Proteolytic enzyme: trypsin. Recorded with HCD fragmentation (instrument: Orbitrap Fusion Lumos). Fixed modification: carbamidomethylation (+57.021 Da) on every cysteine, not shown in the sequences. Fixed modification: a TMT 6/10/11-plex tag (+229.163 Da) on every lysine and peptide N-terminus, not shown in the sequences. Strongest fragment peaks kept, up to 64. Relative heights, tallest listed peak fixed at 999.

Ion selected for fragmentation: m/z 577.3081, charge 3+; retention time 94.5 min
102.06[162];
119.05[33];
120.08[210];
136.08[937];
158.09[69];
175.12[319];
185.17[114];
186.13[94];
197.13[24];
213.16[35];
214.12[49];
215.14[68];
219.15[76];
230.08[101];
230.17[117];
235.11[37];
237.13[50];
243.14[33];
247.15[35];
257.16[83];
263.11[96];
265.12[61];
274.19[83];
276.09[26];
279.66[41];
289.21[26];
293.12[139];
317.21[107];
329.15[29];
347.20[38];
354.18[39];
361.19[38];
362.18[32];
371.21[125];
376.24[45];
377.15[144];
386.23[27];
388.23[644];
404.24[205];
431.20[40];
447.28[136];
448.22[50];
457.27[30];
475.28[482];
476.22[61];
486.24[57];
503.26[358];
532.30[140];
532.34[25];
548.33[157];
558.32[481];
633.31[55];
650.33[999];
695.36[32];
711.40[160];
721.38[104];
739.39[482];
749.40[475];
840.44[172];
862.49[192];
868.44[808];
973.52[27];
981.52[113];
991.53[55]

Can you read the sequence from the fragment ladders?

Precursor m/z 577.3081 at 3+ works out to 1728.902 Da neutral mass.

y series, reading in from the C-terminus, initial value water plus a proton (19.018):
y1 175.12: +156.10 = R
y2 274.19: +99.07 = V
y3 388.23: +114.04 = N
y4 503.26: +115.03 = D
y5 650.33: +147.07 = F
y6 749.40: +99.07 = V
y7 862.49: +113.09 = L/I
y8 991.53: +129.04 = E
How far from the last y ion to MH+? 738.38 = an unresolved gap

b ladder from the N-terminus, baseline proton = 1.007:
b1 317.21: +316.20 = S with the terminal +229.16
b2 404.24: +87.03 = S
b3 475.28: +71.04 = A
b5 739.39: +264.11 = maybe T + Y; order not shown
b6 868.44: +129.05 = E
b7 981.52: +113.08 = L/I

Reading, N- to C-terminus: SSA(264.11 Da)ELVFDNVR (unresolved stretches are given as masses). L is written for L/I.

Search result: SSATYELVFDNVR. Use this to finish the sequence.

264.11 Da is TY, whose residues add up to 264.111.
Calculated mass 1728.889 Da; observed 1728.902 Da.

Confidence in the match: 99%
Explained peaks: 650.33 = y(5) | 136.08 = imm. Y | 868.44 = b(6) | 388.23 = y(3) | 739.39 = b(5) | 475.28 = b(3) | 558.32 = b(4)-H2O | 749.40 = y(6) | 503.26 = y(4) | 175.12 = y(1) | 120.08 = imm. F | 404.24 = b(2) | 862.49 = y(7) | 840.44 = a(6) | 102.06 = imm. E | 711.40 = a(5) | 377.15 = internal-FDN | 293.12 = internal-YE | 447.28 = a(3) | 371.21 = y(3)-NH3 | 230.17 = whole tag | 185.17 = internal-LV-CO | 981.52 = b(7) | 317.21 = b(1) | 721.38 = b(5)-H2O | 230.08 = internal-DN | 263.11 = internal-FD | 186.13 = internal-NV-CO | 257.16 = y(2)-NH3 | 274.19 = y(2) | 219.15 = internal-VF-CO | 158.09 = y(1)-NH3 | 215.14 = internal-EL-CO | 265.12 = internal-TY | 476.22 = internal-VFDN | 486.24 = y(4)-NH3 | 991.53 = y(8) | 633.31 = y(5)-NH3 | 237.13 = internal-TY-CO | 214.12 = internal-NV | 376.24 = a(2) | 235.11 = internal-FD-CO | 247.15 = internal-VF | 213.16 = internal-LV | 243.14 = internal-EL | 362.18 = internal-VFD | 457.27 = b(3)-H2O | 329.15 = internal-DNV | 973.52 = y(8)-H2O | 386.23 = b(2)-H2O | 289.21 = a(1)